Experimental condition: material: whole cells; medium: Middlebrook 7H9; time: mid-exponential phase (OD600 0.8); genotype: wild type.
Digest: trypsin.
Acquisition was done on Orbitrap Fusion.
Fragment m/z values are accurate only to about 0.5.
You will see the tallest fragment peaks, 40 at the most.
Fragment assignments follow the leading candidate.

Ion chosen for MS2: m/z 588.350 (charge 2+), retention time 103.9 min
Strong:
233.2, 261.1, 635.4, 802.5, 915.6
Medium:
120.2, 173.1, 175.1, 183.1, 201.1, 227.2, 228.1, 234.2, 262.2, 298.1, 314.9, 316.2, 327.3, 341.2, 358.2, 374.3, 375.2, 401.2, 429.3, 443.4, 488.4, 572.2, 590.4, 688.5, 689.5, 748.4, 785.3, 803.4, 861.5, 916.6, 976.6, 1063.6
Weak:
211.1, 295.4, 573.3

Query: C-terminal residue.
Arginine (R).

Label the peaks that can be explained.
y_1 175.1
y_5^2+ 295.4
y_6 688.5
y_7 802.5
y_8 915.6
b_2 261.1
b_3 374.3
b_4 488.4
y_5-NH3 572.2
a_2 233.2
y_6 iso1 689.5
y_7 iso1 803.4
y_8 iso1 916.6

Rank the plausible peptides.
1. FLLNVPLFGR | confident, 99%

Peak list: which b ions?
b2, b3 and b4.

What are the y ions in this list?
y1, y5, y6, y7 and y8.